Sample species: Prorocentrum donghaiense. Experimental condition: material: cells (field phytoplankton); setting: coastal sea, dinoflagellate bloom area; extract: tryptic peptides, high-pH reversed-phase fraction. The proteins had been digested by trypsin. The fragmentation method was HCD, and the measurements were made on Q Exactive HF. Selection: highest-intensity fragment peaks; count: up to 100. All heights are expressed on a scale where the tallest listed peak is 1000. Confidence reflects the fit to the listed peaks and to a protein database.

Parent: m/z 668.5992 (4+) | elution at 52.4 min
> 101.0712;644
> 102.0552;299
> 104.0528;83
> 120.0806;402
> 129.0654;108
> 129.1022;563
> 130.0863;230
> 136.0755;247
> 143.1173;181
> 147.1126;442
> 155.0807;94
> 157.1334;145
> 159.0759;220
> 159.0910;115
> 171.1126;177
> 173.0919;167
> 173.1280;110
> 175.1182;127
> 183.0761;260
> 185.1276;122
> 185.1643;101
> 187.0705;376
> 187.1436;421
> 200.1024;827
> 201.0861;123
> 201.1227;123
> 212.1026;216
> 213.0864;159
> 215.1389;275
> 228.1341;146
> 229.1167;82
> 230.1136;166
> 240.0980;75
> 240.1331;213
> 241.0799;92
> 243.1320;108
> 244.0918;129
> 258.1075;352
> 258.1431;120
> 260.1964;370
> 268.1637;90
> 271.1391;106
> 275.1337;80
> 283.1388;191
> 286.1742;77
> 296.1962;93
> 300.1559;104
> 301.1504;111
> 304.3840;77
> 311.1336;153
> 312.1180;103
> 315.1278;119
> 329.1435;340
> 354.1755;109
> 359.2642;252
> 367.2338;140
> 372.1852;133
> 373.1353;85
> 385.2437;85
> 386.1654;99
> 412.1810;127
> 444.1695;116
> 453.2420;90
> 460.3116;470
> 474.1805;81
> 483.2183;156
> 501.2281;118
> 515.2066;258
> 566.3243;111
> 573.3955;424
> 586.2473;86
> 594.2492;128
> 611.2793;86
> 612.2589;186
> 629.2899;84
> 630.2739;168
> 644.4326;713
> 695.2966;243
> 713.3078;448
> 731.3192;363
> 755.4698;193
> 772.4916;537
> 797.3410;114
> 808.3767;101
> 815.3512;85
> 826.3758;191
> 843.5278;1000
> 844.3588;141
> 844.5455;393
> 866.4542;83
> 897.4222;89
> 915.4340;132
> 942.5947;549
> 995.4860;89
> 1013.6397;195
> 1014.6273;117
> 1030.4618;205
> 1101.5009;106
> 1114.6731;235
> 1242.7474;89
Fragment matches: 147.1126 y1+, 260.1964 y2+, 359.2642 y3+, 460.3116 y4+, 573.3955 y5+, 644.4326 y6+, 772.4916 y7+, 843.5278 y8+, 942.5947 y9+, 1013.6397 y10+, 1114.6731 y11+, 1242.7474 y12+, 258.1431 b2+, 372.1852 b3+, 501.2281 b4+, 630.2739 b5+, 731.3192 b6+, 915.4340 b8+, 1030.4618 b9+, 1101.5009 b10+, 129.1022 y1-H2O+, 130.0863 y1-NH3+, 755.4698 y7-NH3+, 240.1331 b2-H2O+, 354.1755 b3-H2O+, 483.2183 b4-H2O+, 612.2589 b5-H2O+, 713.3078 b6-H2O+, 897.4222 b8-H2O+, 102.0552 a1+, 143.1173 int. AV-CO, 155.0807 int. TA-H2O, 157.1334 int. IA-CO, 159.0759 int. AD-CO, 171.1126 int. AV, 173.0919 int. TA, 173.1280 int. TV-CO, 183.0761 int. EA-H2O, 185.1276 int. IA, 187.0705 int. AD, 187.1436 int. TI-CO, 200.1024 int. AQ, 201.0861 int. EA, 201.1227 int. TV, 212.1026 int. QT-H2O, 215.1389 int. TI, 230.1136 int. QT, 240.0980 int. QE-H2O, 244.0918 int. NE, 258.1075 int. QE, 268.1637 int. TIA-H2O, 271.1391 int. AQA, 283.1388 int. AQT-H2O, 286.1742 int. TIA, 300.1559 int. IAD, 301.1504 int. AQT, 311.1336 int. AQE-H2O, 315.1278 int. DAQ, 329.1435 int. AQE, 373.1353 int. NEE, 385.2437 int. ALTV, 386.1654 int. ADAQ, 444.1695 int. DAQE, 474.1805 int. NEET, 101.0712 immonium Q
ID: EKNEETIADAQEAQTAVAQALTVLK (99%)
Formula: C113H191N31O43; Monoisotopic mass: 2670.3712 Da; Intensity explained: 77%; Measured neutral mass: 2670.368 Da